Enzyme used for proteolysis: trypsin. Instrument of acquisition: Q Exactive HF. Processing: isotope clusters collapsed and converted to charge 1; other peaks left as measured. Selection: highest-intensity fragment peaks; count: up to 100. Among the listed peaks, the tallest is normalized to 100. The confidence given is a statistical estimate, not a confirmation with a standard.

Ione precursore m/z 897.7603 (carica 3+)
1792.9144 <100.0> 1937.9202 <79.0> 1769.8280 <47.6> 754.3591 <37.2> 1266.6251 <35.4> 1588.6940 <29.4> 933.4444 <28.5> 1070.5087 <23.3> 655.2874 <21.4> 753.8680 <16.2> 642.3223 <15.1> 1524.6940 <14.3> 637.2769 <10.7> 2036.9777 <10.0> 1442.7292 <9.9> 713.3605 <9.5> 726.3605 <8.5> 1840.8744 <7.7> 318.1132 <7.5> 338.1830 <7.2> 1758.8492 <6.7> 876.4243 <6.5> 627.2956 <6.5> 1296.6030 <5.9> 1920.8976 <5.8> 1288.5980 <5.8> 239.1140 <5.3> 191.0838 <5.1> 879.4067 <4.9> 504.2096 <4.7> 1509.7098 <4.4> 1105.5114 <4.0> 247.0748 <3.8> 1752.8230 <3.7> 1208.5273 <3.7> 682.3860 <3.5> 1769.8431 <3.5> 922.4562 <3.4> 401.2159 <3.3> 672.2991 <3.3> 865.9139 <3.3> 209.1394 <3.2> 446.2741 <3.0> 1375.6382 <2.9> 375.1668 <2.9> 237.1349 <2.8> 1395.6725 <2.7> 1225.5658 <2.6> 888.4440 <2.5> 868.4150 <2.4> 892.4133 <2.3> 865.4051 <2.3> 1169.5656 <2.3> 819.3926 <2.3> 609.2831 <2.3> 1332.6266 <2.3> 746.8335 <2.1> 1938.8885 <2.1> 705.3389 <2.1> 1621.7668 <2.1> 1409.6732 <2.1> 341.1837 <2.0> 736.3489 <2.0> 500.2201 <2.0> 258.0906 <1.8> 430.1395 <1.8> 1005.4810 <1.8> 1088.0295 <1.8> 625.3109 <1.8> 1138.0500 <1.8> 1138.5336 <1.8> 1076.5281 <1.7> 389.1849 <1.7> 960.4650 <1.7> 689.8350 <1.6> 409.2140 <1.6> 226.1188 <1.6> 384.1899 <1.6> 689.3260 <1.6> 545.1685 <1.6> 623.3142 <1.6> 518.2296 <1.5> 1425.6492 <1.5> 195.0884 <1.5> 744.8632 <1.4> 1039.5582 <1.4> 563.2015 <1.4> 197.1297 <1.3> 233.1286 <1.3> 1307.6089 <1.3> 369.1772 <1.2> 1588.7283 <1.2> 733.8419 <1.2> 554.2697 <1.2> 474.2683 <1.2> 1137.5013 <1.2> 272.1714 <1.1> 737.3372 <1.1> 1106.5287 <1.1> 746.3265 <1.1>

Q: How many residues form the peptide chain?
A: Residue count: 25.

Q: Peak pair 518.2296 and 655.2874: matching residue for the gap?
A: Difference 137.0578, in line with histidine (H) (residue mass 137.0589).

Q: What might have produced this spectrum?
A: MDAVTHVPAPYNEPVHGYAPGSPER
Assignment confidence: 0.99

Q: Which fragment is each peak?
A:
y_18	1937.9202
y_16	1769.8280
b_7	754.3591
y_12	1266.6251
y_9	933.4444
y_10	1070.5087
b_6	655.2874
y_6	642.3223
b_6-H2O	637.2769
y_19	2036.9777
y_7	713.3605
a_7	726.3605
y_17	1840.8744
b_3	318.1132
internal VTH	338.1830
b_16	1758.8492
y_8	876.4243
a_6	627.2956
b_12	1296.6030
y_18-NH3	1920.8976
internal TH	239.1140
internal PYNE	504.2096
y_14	1509.7098
b_2	247.0748
b_9	922.4562
y_3	401.2159
internal PAPYNE	672.2991
internal HV-CO	209.1394
internal PYN	375.1668
internal HV	237.1349
y_13	1395.6725
y_11	1169.5656
b_15	1621.7668
b_7-H2O	736.3489
b_5-H2O	500.2201
y_12-NH3^2+	625.3109
y_21^2+	1138.0500
internal GYAP	389.1849
y_18-H2O^2+	960.4650
internal APG	226.1188
y_3-NH3	384.1899
y_13-H2O^2+	689.3260
b_5	518.2296
b_13	1425.6492
internal HG	195.0884
internal VP	197.1297
internal PVHGY	554.2697

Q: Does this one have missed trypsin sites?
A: Missed sites: 0.